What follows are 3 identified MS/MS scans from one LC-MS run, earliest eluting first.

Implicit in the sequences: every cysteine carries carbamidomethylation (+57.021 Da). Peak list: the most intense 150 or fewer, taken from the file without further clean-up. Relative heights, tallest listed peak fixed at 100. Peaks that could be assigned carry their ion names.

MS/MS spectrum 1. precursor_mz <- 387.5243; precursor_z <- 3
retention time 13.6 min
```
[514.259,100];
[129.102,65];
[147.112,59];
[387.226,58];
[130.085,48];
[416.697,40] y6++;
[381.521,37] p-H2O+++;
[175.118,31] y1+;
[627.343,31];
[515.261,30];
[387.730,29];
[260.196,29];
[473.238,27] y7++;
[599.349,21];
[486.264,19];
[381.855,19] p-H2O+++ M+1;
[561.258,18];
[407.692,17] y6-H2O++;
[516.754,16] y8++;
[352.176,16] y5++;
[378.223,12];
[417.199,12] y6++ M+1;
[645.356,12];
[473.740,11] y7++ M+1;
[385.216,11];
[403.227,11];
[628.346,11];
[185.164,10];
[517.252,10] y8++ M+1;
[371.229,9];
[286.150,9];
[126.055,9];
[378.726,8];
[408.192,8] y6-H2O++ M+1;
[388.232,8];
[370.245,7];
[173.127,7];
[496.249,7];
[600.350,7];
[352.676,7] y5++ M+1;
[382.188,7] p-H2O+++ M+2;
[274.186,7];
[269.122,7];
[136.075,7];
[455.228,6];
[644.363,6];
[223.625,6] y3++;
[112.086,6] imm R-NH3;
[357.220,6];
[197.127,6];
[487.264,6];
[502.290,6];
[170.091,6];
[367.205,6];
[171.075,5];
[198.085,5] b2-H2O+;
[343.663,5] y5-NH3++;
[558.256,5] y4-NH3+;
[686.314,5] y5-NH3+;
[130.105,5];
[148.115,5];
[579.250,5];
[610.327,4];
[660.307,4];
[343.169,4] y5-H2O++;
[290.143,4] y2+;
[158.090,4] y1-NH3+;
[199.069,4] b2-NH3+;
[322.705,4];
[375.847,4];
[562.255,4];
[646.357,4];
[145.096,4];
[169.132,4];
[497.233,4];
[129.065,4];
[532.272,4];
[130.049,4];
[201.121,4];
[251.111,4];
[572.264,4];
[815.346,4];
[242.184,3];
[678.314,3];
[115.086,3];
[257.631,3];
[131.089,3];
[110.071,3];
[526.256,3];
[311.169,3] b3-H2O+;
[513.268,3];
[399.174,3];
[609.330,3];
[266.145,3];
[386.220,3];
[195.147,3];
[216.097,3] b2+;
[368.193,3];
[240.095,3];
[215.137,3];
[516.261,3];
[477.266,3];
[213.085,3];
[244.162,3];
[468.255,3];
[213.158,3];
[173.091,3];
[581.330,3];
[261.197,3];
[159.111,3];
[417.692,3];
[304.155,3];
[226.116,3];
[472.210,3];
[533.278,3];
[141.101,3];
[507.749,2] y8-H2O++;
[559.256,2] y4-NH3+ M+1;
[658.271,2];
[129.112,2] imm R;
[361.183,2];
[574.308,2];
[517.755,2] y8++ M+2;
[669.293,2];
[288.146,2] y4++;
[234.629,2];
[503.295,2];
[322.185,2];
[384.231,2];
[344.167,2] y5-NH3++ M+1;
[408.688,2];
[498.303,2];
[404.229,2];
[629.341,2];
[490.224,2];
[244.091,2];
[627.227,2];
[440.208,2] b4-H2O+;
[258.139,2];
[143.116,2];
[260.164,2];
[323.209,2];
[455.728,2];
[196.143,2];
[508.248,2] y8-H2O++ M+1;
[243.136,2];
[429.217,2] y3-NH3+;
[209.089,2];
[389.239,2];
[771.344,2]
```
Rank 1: QSLEQERDR
Assignment confidence: 99%
Alternatives: none
Monoisotopic mass: 1159.5582 Da; Error: -6.1 ppm; Species: Homo sapiens

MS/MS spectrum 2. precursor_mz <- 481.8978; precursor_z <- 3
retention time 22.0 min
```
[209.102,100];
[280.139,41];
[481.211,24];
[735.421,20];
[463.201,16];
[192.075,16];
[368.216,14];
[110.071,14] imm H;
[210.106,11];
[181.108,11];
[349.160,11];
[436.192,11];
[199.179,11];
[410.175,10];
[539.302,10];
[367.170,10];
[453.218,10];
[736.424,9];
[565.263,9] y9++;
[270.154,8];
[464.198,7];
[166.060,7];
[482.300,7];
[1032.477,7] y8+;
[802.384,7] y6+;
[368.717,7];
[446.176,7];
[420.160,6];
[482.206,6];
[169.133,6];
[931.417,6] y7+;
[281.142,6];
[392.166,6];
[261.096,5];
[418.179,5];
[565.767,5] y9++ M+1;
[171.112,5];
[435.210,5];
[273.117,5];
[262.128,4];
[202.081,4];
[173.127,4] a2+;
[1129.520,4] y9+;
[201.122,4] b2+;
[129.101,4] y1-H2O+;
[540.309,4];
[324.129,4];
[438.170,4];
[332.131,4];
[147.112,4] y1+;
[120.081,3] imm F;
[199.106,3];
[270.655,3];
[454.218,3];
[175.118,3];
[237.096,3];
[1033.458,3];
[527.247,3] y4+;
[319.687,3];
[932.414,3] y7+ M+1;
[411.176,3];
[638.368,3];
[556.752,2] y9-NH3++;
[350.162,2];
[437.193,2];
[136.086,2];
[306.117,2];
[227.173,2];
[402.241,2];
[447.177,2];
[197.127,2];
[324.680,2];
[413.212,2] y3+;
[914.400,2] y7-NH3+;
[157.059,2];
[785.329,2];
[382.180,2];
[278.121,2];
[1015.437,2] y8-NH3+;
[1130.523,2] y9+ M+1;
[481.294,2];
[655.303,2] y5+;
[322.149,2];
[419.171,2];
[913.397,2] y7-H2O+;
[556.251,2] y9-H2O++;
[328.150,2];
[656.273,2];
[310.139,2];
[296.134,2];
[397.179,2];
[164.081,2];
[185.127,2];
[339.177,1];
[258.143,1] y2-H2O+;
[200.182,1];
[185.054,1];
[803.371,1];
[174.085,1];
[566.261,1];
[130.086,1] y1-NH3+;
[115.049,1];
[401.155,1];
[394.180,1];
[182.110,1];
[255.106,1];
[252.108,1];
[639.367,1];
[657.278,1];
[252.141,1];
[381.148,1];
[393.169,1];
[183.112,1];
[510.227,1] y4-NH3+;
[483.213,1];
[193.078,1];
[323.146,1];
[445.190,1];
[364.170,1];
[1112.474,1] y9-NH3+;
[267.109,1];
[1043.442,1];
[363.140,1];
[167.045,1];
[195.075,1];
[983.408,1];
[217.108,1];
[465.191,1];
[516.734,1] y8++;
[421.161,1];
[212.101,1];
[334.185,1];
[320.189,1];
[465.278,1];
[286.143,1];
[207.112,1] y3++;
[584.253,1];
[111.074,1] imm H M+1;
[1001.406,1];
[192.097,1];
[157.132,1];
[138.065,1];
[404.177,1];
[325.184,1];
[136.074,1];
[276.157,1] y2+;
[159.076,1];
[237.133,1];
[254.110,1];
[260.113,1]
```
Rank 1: ISNPTEFQNHEK
Assignment confidence: 90%
Alternatives: none
Monoisotopic mass: 1442.6790 Da; Error: -5.1 ppm; Species: Homo sapiens

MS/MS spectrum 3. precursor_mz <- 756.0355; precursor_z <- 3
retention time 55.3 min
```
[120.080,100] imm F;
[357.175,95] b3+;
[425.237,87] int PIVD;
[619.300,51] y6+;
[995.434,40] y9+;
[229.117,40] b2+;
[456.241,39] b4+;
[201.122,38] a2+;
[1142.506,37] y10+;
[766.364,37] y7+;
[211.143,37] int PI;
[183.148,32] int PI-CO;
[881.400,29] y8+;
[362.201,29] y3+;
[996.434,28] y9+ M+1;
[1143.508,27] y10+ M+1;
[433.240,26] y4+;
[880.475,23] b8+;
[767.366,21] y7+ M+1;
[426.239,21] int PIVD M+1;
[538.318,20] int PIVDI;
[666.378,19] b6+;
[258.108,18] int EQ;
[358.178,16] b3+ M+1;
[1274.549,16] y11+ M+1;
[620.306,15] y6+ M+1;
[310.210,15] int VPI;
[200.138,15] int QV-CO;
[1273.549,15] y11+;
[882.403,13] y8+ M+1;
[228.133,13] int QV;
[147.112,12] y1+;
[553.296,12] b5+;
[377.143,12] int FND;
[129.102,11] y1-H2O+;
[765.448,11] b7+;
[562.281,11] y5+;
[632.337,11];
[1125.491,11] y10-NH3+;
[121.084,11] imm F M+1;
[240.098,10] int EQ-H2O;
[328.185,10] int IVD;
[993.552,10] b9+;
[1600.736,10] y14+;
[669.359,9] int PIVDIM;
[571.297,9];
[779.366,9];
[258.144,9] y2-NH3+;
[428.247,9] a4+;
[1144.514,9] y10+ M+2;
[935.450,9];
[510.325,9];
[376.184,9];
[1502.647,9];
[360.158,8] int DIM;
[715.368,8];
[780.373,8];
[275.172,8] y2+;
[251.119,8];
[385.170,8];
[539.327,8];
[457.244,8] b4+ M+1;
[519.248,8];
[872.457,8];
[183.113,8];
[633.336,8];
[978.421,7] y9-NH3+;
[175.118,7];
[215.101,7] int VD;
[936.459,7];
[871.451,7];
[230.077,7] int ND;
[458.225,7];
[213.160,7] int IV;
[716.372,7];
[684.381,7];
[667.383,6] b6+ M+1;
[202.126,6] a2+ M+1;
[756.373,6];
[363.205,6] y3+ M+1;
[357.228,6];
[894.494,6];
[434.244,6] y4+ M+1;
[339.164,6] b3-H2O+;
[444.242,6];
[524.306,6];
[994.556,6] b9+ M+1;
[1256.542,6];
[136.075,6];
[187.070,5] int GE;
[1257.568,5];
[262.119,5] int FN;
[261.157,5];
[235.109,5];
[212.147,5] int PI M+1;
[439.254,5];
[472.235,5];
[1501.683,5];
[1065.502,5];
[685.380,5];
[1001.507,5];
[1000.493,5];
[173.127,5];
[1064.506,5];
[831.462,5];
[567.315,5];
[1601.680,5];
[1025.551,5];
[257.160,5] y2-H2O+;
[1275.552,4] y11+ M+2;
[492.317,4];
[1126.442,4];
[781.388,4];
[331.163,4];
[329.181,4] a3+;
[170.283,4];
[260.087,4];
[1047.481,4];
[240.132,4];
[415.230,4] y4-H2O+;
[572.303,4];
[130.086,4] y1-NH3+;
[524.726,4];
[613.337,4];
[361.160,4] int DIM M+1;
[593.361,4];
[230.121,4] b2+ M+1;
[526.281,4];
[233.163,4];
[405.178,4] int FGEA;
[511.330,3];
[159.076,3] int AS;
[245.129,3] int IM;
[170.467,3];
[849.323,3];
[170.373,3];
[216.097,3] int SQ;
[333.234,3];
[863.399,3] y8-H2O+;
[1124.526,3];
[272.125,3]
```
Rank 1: VEQVPIVDIMFNDFGEASQK
Assignment confidence: 99%
Alternatives: none
Monoisotopic mass: 2265.0987 Da; Error: -6.2 ppm; Species: Homo sapiens

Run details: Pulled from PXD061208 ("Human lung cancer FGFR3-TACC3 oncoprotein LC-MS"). organism=Homo sapiens. Sample details: strain: A549; material: cell lysate immunoprecipitate; extract: anti-FLAG immunoprecipitation. Protease used: trypsin. The mass spectrometer used was Orbitrap Exploris 480, with HCD as the fragmentation method.